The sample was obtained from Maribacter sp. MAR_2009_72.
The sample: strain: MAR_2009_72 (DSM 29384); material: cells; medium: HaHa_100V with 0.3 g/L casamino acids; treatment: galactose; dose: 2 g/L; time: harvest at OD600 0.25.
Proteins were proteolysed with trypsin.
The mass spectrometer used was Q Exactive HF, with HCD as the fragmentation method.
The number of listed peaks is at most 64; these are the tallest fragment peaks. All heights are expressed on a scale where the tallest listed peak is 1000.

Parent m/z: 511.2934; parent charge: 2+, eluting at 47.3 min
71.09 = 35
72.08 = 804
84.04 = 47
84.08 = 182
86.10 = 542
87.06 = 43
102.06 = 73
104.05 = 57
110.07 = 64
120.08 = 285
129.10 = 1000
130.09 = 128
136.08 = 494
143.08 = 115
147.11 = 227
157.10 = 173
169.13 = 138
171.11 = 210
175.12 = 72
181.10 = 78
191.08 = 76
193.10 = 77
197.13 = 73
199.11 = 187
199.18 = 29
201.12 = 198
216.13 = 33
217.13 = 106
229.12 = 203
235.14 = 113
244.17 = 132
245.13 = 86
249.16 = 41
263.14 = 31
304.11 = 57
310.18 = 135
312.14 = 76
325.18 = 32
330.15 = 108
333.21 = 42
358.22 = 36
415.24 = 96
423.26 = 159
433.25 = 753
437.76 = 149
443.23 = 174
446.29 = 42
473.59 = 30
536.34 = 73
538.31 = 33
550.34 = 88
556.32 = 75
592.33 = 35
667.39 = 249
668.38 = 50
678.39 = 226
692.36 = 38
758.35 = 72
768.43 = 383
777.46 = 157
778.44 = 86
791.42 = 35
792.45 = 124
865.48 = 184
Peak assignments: 147.11 y1 +K, 310.18 y2 +Y, 423.26 y3 +L, 536.34 y4 +I, 667.39 y5 +M, 768.43 y6 +T, 865.48 y7 +P, 433.25 y7++, 157.10 b2 +GV, 130.09 y1-NH3, 129.10 a2, 169.13 VP-CO internal, 171.11 PT-CO internal, 181.10 PT-H2O internal, 197.13 VP internal, 199.11 PT internal, 245.13 MI internal, 312.14 PTM-H2O internal, 330.15 PTM internal, 358.22 MIL internal, 443.23 PTMI internal, 556.32 PTMIL internal, 72.08 V immonium, 84.08 K-NH3 immonium, 86.10 L/I immonium, 104.05 M immonium, 136.08 Y immonium
Putative IDs:
1) GVPTMILYK (prob. 99%)
Elemental formula: C48H80N10O12S
Error: +4.4 ppm
Explained intensity: 68%
Bond coverage: 7 of 8
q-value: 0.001
Precursor neutral mass: 1020.572 Da